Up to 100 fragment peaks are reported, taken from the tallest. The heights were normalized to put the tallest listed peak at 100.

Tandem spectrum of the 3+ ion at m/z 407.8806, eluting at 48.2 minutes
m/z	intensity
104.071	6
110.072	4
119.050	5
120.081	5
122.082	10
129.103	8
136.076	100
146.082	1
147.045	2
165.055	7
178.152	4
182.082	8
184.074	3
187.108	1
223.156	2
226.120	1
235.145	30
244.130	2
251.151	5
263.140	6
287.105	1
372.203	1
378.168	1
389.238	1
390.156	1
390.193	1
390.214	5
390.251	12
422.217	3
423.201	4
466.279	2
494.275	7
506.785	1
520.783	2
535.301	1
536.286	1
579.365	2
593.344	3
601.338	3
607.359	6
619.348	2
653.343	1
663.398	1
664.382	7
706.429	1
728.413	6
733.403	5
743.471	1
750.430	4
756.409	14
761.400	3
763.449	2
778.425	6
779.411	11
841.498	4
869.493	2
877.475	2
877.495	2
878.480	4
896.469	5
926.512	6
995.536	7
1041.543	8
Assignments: immonium Y at 136.08, a(2) at 235.15, b(6) at 756.41, y(9)-NH3 at 1041.54, y(1) at 182.08, internal DKIH at 494.28, a(6) at 728.41, b(2) at 263.14, b(8) at 926.51, internal IH at 251.15, immonium H at 110.07, a(7) at 841.50, b(5)-H2O at 601.34, internal HIGN at 422.22, b(9)++ at 520.78, internal IH-CO at 223.16, internal DK at 244.13, b(7) at 869.49, b(5) at 619.35, b(3) at 378.17
Match: YVDKIHIGNY
How sure: 99%
Mods: none; Elemental formula: C57H84N14O16; Calculated monoisotopic mass: 1220.6190 Da; Error: +0.8 ppm; Share of listed intensity explained: 57%; Bond coverage: 7 of 9; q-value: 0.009

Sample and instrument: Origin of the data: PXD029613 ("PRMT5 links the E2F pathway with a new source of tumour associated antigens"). Taxon: Homo sapiens. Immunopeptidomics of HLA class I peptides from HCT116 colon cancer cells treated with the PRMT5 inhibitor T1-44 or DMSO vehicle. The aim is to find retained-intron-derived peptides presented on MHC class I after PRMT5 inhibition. Recorded for this sample: strain: HCT116; material: colon cancer cells. No protease was used to prepare these peptides. Instrument used: Orbitrap Fusion Lumos.